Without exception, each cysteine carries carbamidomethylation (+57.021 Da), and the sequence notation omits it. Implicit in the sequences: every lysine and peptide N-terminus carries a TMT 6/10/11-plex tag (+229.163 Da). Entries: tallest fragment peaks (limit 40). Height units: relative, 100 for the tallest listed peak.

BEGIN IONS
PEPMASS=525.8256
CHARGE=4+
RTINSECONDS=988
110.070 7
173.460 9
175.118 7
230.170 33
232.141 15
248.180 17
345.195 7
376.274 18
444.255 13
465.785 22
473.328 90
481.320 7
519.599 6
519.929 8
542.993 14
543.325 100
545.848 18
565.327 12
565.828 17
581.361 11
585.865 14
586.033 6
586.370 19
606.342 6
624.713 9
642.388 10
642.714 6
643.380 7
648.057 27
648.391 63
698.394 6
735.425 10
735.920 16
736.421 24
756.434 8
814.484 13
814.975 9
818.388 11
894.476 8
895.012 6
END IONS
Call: DLKDGKPADPK
Est. probability: 99%
Not ruled out: n/a
Molecular formula: C83[13C]16H166N18[15N]4O26 | Theoretical neutral mass: 2099.2762 Da | Precursor mass error: -1.4 ppm | Share of listed intensity explained: 46% | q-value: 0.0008 | Neutral mass: 2099.273 Da | Order not shown by the fragments: L2-K3, G5-D9
Peak assignments: 230.170 whole tag | 345.195 b_1 | 376.274 y_1 | 465.785 b_4 2+ | 473.328 y_2 | 543.325 b_9 3+ | 585.865 y_7 2+ | 586.033 y_10 3+ | 586.370 y_7 2+ isotope | 643.380 y_8 2+ | 814.484 b_9 2+

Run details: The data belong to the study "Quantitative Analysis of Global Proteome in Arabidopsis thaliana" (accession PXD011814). Taxonomy: Arabidopsis thaliana. Experimental condition: material: seedling. For digestion, trypsin was used. Measured on Q Exactive (HCD).